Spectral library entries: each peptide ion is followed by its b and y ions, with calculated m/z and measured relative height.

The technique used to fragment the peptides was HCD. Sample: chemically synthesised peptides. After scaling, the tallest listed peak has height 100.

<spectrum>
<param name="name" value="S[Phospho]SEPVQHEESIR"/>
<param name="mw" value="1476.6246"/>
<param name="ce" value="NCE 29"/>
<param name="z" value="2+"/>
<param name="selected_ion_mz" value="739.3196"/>
<mz>175.119 255.038 375.235 384.080 449.723 499.257 504.278 547.783 580.201 612.304 633.320 655.820 770.379 898.438 997.506 1094.559</mz>
<i>5 2 5 3 2 2 4 100 1 3 9 7 18 15 3 20</i>
<ann>"y(1)" "b(2)" "y(3)" "b(3)" "y(7)²⁺" "y(8)²⁺" "y(4)" "y(9)²⁺" "b(5)" "y(10)²⁺" "y(5)" "y(11)²⁺" "y(6)" "y(7)" "y(8)" "y(9)"</ann>
</spectrum>

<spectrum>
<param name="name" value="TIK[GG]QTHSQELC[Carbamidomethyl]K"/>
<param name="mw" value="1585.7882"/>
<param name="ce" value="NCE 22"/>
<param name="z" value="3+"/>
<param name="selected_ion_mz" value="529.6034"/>
<mz>215.139 412.225 451.213 457.277 501.737 549.270 565.767 686.836 720.849 743.378 764.361</mz>
<i>13 2 1 4 3 1 6 100 3 2 3</i>
<ann>"b(2)" "b(6)²⁺" "y(7)²⁺" "b(3)" "y(8)²⁺" "y(4)" "y(9)²⁺" "y(10)²⁺" "b(11)²⁺" "y(11)²⁺" "y(6)"</ann>
</spectrum>

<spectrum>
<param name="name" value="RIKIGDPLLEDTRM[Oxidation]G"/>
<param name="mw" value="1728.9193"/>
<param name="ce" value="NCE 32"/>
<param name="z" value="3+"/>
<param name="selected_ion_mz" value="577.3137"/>
<mz>223.075 270.192 342.214 379.176 390.740 398.287 419.192 447.282 480.223 503.824 511.371 524.261 568.393 595.250 625.859 683.420 724.293 780.473 837.377 893.557 950.461 1006.641 1047.514</mz>
<i>4 9 57 4 40 9 4 89 63 20 9 16 12 46 7 100 90 8 82 18 11 2 13</i>
<ann>"y(2)" "b(2)" "b(6)²⁺" "y(3)" "b(7)²⁺" "b(3)" "y(7)²⁺" "b(8)²⁺" "y(4)" "b(9)²⁺" "b(4)" "y(9)²⁺" "b(5)" "y(5)" "b(11)²⁺" "b(6)" "y(6)" "b(7)" "y(7)" "b(8)" "y(8)" "b(9)" "y(9)"</ann>
</spectrum>

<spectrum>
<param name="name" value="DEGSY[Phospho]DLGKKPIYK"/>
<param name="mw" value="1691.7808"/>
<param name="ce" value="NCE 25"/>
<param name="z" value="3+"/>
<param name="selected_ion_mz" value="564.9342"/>
<mz>147.113 245.077 302.098 310.176 473.808 520.313 648.408 652.836 696.352 724.863 789.384</mz>
<i>1 19 2 1 4 2 1 5 8 100 1</i>
<ann>"y(1)" "b(2)" "b(3)" "y(2)" "y(8)²⁺" "y(4)" "y(5)" "y(10)²⁺" "y(11)²⁺" "y(12)²⁺" "y(13)²⁺"</ann>
</spectrum>

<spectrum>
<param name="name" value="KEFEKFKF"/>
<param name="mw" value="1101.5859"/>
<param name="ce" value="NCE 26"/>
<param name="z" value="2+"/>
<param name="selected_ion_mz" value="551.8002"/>
<mz>166.086 258.145 294.181 405.213 441.250 469.261 569.345 662.351 698.387 809.419 845.456 937.514 974.498</mz>
<i>6 9 13 6 7 100 6 7 4 19 39 6 41</i>
<ann>"y(1)" "b(2)" "y(2)" "b(3)" "y(3)" "b(7)²⁺" "y(4)" "b(5)" "y(5)" "b(6)" "y(6)" "b(7)" "y(7)"</ann>
</spectrum>

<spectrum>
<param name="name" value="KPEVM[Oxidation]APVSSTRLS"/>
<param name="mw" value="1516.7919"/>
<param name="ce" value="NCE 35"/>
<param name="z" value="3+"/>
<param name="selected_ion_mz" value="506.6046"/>
<mz>106.050 219.134 226.155 282.161 301.154 336.673 355.198 375.235 385.199 423.738 454.266 459.256 476.283 478.250 563.315 601.301 650.347 672.339 749.415 846.468 868.460 917.505</mz>
<i>22 2 5 1 30 9 3 3 7 10 26 1 11 2 26 17 100 67 17 12 2 1</i>
<ann>"y(1)" "y(2)" "b(2)" "y(5)²⁺" "b(5)²⁺" "b(6)²⁺" "b(3)" "y(3)" "b(7)²⁺" "y(8)²⁺" "b(4)" "y(9)²⁺" "y(4)" "b(9)²⁺" "y(5)" "b(5)" "y(6)" "b(6)" "y(7)" "y(8)" "b(8)" "y(9)"</ann>
</spectrum>

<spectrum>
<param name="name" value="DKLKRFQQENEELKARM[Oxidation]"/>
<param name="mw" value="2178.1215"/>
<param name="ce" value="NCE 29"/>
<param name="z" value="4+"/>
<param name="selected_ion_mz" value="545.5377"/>
<mz>166.053 244.129 261.147 317.689 357.213 382.210 393.191 521.286 565.614 587.322 608.312 634.370 644.344 646.007 708.865 773.386 829.928</mz>
<i>10 12 4 52 6 9 25 20 6 10 46 10 12 100 26 65 13</i>
<ann>"y(1)" "b(2)" "y(4)²⁺" "y(5)²⁺" "b(3)" "y(6)²⁺" "y(3)" "y(4)" "y(13)³⁺" "b(9)²⁺" "y(14)³⁺" "y(5)" "b(10)²⁺" "y(15)³⁺" "b(11)²⁺" "b(12)²⁺" "b(13)²⁺"</ann>
</spectrum>

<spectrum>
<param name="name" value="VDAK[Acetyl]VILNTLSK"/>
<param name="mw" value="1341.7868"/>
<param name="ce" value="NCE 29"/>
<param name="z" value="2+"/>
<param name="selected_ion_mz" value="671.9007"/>
<mz>147.113 215.103 234.145 286.140 347.229 448.277 456.245 529.334 555.314 562.320 564.853 668.398 675.404 781.482 788.488 887.556 996.572 1057.662 1128.699 1243.726</mz>
<i>4 20 22 10 8 9 50 14 19 26 14 9 44 3 95 100 2 18 14 7</i>
<ann>"y(1)" "b(2)" "y(2)" "b(3)" "y(3)" "y(4)" "b(4)" "y(9)²⁺" "b(5)" "y(5)" "y(10)²⁺" "b(6)" "y(6)" "b(7)" "y(7)" "y(8)" "b(9)" "y(9)" "y(10)" "y(11)"</ann>
</spectrum>

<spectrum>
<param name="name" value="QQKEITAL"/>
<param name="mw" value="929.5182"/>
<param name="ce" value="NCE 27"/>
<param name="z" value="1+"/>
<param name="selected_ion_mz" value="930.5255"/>
<mz>257.124 514.262 627.346 674.408 728.394 799.431</mz>
<i>37 96 100 100 55 67</i>
<ann>"b(2)" "b(4)" "b(5)" "y(6)" "b(6)" "b(7)"</ann>
</spectrum>

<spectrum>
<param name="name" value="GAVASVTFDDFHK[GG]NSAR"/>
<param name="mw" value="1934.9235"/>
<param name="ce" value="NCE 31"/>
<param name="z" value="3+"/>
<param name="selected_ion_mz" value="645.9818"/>
<mz>129.066 175.119 228.134 246.156 299.171 333.188 386.203 413.718 447.231 485.272 487.252 544.765 602.279 675.813 689.369 726.337 775.871 802.379 819.387 826.428 845.895 848.415 854.906 904.440 973.496 1088.523 1203.550 1350.619 1451.666</mz>
<i>4 5 42 2 9 5 4 5 14 2 8 11 15 35 18 100 34 2 83 19 16 7 78 7 11 8 11 7 5</i>
<ann>"b(2)" "y(1)" "b(3)" "y(2)" "b(4)" "y(3)" "b(5)" "y(6)²⁺" "y(4)" "b(6)" "y(7)²⁺" "y(8)²⁺" "y(9)²⁺" "y(10)²⁺" "y(5)" "y(11)²⁺" "y(12)²⁺" "b(14)²⁺" "y(13)²⁺" "y(6)" "b(15)²⁺" "b(9)" "y(14)²⁺" "y(15)²⁺" "y(7)" "y(8)" "y(9)" "y(10)" "y(11)"</ann>
</spectrum>

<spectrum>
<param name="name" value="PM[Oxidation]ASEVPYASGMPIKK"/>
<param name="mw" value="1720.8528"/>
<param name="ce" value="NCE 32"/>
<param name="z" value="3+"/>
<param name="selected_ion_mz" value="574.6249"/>
<mz>147.113 243.176 245.095 275.208 316.133 380.723 388.292 403.165 416.241 485.345 497.773 532.207 546.299 616.385 631.276 673.407 728.328 760.439 831.476 891.392 994.539 1091.592</mz>
<i>8 1 19 13 15 7 1 6 4 35 2 40 25 3 100 16 2 44 44 7 16 13</i>
<ann>"y(1)" "y(4)²⁺" "b(2)" "y(2)" "b(3)" "y(7)²⁺" "y(3)" "b(4)" "y(8)²⁺" "y(4)" "y(9)²⁺" "b(5)" "y(10)²⁺" "y(5)" "b(6)" "y(6)" "b(7)" "y(7)" "y(8)" "b(8)" "y(9)" "y(10)"</ann>
</spectrum>

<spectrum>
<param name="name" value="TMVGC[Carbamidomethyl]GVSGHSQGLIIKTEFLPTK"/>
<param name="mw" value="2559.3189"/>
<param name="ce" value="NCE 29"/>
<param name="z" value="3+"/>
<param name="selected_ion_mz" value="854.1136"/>
<mz>147.113 233.095 248.160 332.164 345.213 458.297 538.821 605.366 680.416 686.311 835.456 856.491 863.442 885.001 928.517 963.551 1006.562 1076.635 1086.578 1115.089 1164.623 1189.719 1371.614</mz>
<i>18 100 9 15 82 9 6 6 6 6 27 9 12 6 30 18 24 15 15 48 24 9 6</i>
<ann>"y(1)" "b(2)" "y(2)" "b(3)" "y(3)" "y(4)" "y(9)²⁺" "y(5)" "y(12)²⁺" "b(14)²⁺" "y(7)" "y(15)²⁺" "b(17)²⁺" "y(16)²⁺" "y(17)²⁺" "y(8)" "y(19)²⁺" "y(9)" "y(20)²⁺" "y(21)²⁺" "y(22)²⁺" "y(10)" "b(14)"</ann>
</spectrum>

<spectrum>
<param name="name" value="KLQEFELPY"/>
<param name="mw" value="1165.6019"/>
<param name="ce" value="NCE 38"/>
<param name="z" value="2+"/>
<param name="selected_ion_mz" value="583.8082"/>
<mz>182.081 242.186 279.134 370.245 392.218 499.287 646.356 775.398 888.483</mz>
<i>3 3 100 4 1 4 5 12 7</i>
<ann>"y(1)" "b(2)" "y(2)" "b(3)" "y(3)" "b(4)" "b(5)" "b(6)" "b(7)"</ann>
</spectrum>